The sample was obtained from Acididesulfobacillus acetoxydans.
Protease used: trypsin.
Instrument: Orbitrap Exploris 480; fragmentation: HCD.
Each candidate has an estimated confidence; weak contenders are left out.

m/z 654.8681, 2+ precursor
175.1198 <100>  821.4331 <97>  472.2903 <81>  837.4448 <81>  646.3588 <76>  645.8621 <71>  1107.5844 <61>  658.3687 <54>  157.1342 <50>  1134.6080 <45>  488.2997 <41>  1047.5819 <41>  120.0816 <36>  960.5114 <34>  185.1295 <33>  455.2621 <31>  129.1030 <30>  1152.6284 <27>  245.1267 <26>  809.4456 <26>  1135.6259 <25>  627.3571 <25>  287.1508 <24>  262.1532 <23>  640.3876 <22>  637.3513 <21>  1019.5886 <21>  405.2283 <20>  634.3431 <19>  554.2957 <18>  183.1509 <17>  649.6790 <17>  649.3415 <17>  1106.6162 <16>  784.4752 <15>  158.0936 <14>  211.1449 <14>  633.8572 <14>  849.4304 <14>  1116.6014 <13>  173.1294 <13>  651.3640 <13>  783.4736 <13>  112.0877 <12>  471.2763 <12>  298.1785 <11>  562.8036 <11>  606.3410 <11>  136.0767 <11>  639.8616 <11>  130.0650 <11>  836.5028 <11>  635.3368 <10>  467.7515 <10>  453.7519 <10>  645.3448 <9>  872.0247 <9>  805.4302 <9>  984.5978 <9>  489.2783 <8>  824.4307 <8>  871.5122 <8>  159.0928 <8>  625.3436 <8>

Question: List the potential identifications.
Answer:
- ALFRYWPLSR | 99%

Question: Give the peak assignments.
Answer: 112.09 -> imm(R-NH3), 120.08 -> imm(F), 136.08 -> imm(Y), 157.13 -> a2, 158.09 -> y1-NH3, 159.09 -> imm(W), 175.12 -> y1, 183.15 -> int(PL-CO), 185.13 -> b2, 211.14 -> int(PL), 245.13 -> y2-NH3, 262.15 -> y2, 298.18 -> int(PLS), 455.26 -> y4-NH3, 467.75 -> b7^2, 471.28 -> b4-NH3, 472.29 -> y4, 488.30 -> b4, 554.30 -> y8-NH3^2, 562.80 -> y8^2, 634.34 -> b5-NH3, 645.86 -> precursor-H2O^2, 646.36 -> precursor-NH3^2, 651.36 -> b5, 658.37 -> y5, 809.45 -> a6, 821.43 -> y6, 837.44 -> b6, 960.51 -> y7-NH3, 1019.59 -> a8, 1047.58 -> b8, 1106.62 -> a9, 1107.58 -> y8-NH3, 1116.60 -> b9-H2O, 1134.61 -> b9

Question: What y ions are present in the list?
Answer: y1, y2, y4, y5, y6 and y8.

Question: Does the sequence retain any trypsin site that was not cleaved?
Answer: The number of missed sites is 1: after R4.

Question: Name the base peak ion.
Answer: That's y1 at m/z 175.1198, in other words the last residue (R), charge 1+.